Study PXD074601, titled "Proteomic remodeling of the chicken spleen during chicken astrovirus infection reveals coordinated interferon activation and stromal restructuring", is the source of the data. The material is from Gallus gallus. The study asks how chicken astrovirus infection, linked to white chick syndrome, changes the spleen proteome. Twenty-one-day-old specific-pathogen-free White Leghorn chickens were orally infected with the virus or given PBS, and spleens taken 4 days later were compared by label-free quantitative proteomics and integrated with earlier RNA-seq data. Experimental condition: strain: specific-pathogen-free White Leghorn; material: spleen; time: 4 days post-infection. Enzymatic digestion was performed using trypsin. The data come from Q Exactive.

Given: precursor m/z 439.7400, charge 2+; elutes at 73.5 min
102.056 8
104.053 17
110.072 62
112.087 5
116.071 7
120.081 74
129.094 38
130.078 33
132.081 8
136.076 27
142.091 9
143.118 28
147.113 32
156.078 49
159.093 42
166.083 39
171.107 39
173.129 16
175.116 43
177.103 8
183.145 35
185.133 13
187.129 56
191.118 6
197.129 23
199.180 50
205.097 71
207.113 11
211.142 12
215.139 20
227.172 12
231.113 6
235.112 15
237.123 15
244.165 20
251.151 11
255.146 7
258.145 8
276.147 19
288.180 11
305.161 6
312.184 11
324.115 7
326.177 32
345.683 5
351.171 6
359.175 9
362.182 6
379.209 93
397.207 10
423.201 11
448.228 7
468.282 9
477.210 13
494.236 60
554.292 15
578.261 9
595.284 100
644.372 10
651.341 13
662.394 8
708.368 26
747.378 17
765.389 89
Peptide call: LGLTDGFR, 0.99
Molecular formula: C39H63N11O12 | Intensity explained: 36% | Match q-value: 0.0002 | Measured neutral mass: 877.465 Da | Order taken from the database: G6-F7
Explained peaks:
- 175.12: y1 +R
- 379.21: y3 +GF
- 494.24: y4 +D
- 595.28: y5 +T
- 708.37: y6 +L
- 765.39: y7 +G
- 305.16: y2-17
- 362.18: y3-17
- 477.21: y4-17
- 578.26: y5-17
- 345.68: y6-18^2+
- 747.38: y7-18
- 143.12: a2
- 112.09: R-17 immonium
- 120.08: F immonium